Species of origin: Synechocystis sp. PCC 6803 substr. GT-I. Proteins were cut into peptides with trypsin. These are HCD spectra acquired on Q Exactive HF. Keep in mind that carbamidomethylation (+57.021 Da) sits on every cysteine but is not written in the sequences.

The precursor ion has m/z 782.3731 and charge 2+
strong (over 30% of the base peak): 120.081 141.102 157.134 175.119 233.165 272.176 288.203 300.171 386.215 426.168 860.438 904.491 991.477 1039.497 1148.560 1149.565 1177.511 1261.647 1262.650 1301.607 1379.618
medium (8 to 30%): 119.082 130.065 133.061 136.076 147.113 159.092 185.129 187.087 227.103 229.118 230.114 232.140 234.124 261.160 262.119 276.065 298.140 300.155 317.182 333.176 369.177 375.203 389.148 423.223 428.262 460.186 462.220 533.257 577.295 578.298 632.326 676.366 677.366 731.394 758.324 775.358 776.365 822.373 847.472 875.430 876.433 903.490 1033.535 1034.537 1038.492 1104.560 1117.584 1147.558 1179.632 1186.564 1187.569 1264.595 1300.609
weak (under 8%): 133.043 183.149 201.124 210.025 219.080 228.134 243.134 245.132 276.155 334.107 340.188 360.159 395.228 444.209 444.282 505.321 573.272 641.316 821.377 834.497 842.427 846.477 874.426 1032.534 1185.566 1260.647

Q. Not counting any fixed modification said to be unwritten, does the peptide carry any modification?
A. No modification to report.

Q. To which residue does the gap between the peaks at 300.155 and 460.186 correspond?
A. The gap is 160.031, which matches cysteine (C) with carbamidomethylation, residue mass 160.031.

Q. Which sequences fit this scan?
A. AIDCIMEVVAEGEK, probability 99%

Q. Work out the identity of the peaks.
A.
mz,ion
133.043,Imm-C(cam)
147.113,y1
157.134,a2
185.129,b2
276.155,y2
300.155,b3
333.176,y3
360.159,int MEV
389.148,int IDC
444.209,y4-18
460.186,b4
462.220,y4
533.257,y5
573.272,b5
632.326,y6
731.394,y7
842.427,y8-18
860.438,y8
991.477,y9
1104.560,y10
1264.595,y11
1379.618,y12

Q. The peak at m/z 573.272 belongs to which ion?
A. It is b5 at m/z 573.272: the first 5 residues (AIDCI), charge 1+.

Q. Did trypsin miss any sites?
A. Missed cleavages: none.

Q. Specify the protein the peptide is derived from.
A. DNA-binding protein HU (hup, P73418), residues 34 to 47.

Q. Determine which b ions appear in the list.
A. b2, b3, b4 and b5.